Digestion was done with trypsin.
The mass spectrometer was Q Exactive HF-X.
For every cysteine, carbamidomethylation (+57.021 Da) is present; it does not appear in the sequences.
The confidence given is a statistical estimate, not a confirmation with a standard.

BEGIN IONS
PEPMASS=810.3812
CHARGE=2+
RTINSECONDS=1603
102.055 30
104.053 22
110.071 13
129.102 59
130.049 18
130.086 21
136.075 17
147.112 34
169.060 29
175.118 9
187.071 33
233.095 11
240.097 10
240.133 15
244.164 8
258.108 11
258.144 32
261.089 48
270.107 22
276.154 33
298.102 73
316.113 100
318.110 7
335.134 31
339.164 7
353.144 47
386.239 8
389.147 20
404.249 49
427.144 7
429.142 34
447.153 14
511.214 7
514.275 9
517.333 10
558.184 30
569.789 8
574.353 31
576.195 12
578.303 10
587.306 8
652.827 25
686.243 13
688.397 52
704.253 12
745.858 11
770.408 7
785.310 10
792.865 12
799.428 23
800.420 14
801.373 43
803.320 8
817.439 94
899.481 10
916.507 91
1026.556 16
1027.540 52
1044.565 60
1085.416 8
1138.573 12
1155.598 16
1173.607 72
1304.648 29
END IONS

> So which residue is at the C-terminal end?
The residue is lysine (K).

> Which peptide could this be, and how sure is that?
EGEMEQVENGLKEK [high, 99%]

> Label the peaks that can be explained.
ion	m/z
a1	102.055
immonium M	104.053
y1-H2O	129.102
y1-NH3	130.086
y1	147.112
b2-H2O	169.060
b2	187.071
internal EM-CO	233.095
internal EQ-H2O	240.097
internal EQ	258.108
y2-H2O	258.144
internal EM	261.089
y2	276.154
b3-H2O	298.102
b3	316.113
internal GEM	318.110
y3-H2O	386.239
internal MEQ	389.147
y3	404.249
b4-H2O	429.142
b4	447.153
y9-NH3²⁺	514.275
y4	517.333
b5-H2O	558.184
y5	574.353
b5	576.195
y10-H2O²⁺	578.303
y10²⁺	587.306
y11²⁺	652.827
b6-H2O	686.243
y6	688.397
b6	704.253
y13²⁺	745.858
b7-H2O	785.310
y7-H2O	799.428
y7-NH3	800.420
p-H2O²⁺	801.373
b7	803.320
y7	817.439
y8-NH3	899.481
y8	916.507
y9-H2O	1026.556
y9-NH3	1027.540
y9	1044.565
b10-H2O	1085.416
y10-H2O	1155.598
y10	1173.607
y11	1304.648